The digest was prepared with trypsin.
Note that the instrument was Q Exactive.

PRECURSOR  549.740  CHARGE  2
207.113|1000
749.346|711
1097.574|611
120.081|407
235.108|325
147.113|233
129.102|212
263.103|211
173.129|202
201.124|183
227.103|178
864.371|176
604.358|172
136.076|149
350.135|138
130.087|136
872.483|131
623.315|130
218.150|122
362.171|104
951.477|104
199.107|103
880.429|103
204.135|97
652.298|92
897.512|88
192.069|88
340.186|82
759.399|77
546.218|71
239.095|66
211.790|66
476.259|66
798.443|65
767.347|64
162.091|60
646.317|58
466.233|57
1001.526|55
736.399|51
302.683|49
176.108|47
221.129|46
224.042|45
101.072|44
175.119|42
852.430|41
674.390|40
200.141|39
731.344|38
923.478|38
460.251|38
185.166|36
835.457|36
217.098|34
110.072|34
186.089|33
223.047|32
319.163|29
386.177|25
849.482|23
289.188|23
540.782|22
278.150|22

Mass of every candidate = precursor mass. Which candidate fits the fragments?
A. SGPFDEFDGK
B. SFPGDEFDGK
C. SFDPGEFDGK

Answer: C, SFDPGEFDGK.

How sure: 0.99
Assignments:
- a2, 207.113
- y7, 749.346
- imm. F, 120.081
- b2, 235.108
- y1, 147.113
- y1-H2O, 129.102
- internal FD, 263.103
- y8, 864.371
- b3, 350.135
- y1-NH3, 130.087
- y2, 204.135
- y6, 652.298
- internal PGEFD, 546.218
- y4, 466.233
- y7-H2O, 731.344
- b2-H2O, 217.098
- y3, 319.163